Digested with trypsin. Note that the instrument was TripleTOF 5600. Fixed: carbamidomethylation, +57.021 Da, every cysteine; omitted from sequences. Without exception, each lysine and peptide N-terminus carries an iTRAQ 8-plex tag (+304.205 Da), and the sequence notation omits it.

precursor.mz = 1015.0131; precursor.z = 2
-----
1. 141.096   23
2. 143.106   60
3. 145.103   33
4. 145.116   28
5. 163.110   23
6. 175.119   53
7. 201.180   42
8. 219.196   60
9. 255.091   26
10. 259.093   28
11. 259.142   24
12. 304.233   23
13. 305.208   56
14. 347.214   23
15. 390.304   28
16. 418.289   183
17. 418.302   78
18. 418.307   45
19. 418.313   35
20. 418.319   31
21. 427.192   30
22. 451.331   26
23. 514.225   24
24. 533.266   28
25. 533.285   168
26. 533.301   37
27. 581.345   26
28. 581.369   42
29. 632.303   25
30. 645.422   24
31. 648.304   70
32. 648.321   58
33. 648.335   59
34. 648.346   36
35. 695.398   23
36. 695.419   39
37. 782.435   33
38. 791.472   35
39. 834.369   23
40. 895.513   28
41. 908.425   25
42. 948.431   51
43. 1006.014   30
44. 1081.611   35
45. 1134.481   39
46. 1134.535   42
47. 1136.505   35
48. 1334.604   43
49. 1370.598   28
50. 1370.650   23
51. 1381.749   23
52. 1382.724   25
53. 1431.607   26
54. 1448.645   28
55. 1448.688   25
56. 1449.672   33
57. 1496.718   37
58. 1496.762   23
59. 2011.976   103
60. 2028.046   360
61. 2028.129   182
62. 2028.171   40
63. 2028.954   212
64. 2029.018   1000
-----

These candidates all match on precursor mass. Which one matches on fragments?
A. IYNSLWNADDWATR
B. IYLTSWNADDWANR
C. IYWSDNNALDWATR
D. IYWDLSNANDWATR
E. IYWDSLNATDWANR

A: IYNSLWNADDWATR. The matched b and y ions number 15 for A, 4 for B, 7 for C, 7 for D and 4 for E.

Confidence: near certain, 99%
Peak identities:
175.119 → y1
259.142 → y2-NH3
305.208 → tag ion
390.304 → a1
418.302 → b1
533.285 → y4
581.369 → b2
648.304 → y5
695.398 → b3
782.435 → b4
834.369 → y7
895.513 → b5
948.431 → y8
1006.014 → p-H2O 2+
1081.611 → b6
1134.481 → y9
1334.604 → y11
1431.607 → y12-NH3
1448.645 → y12
1496.718 → b10